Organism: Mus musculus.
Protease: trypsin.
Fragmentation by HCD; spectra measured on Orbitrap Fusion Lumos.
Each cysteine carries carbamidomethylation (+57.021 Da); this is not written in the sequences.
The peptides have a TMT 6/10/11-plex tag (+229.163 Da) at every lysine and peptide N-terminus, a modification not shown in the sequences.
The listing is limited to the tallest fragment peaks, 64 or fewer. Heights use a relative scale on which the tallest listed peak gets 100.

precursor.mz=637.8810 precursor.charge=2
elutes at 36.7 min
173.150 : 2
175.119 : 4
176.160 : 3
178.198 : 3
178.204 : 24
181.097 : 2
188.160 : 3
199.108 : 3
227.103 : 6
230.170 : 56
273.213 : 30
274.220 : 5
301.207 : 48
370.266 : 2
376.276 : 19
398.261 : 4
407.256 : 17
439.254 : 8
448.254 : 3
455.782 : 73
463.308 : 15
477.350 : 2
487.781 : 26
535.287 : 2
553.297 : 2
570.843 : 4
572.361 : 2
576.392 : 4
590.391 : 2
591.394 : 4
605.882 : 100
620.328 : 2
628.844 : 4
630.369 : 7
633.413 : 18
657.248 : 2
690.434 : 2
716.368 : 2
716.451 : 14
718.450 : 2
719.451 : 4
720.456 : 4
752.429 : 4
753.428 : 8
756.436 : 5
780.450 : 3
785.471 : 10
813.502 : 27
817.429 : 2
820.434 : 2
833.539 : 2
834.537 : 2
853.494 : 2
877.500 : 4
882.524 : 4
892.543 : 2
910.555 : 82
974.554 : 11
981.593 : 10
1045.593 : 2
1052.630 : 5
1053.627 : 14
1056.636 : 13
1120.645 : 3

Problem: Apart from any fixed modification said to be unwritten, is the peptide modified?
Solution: Yes, modified as follows: oxidation on M4.

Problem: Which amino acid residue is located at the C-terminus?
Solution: Lysine, K.

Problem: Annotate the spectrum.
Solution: 376.28 -> y1+ | 463.31 -> y2+ | 576.39 -> y3+ | 633.41 -> y4+ | 780.45 -> y5+ | 877.50 -> y6+ | 439.25 -> y6++ | 974.55 -> y7+ | 487.78 -> y7++ | 301.21 -> b1+ | 398.26 -> b2+ | 716.45 -> y5-CH4SO+ | 813.50 -> y6-CH4SO+ | 407.26 -> y6-CH4SO++ | 910.56 -> y7-CH4SO+ | 455.78 -> y7-CH4SO++ | 273.21 -> a1+ | 370.27 -> a2+ | 605.88 -> precursor-CH4SO++ | 230.17 -> intact tag

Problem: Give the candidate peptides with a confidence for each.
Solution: APPM(+15.99)GLSK, confident

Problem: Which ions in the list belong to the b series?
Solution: b1 and b2.

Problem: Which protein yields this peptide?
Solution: 3'-5' exoribonuclease HELZ2 (Helz2, E9QAM5), residues 327 to 334.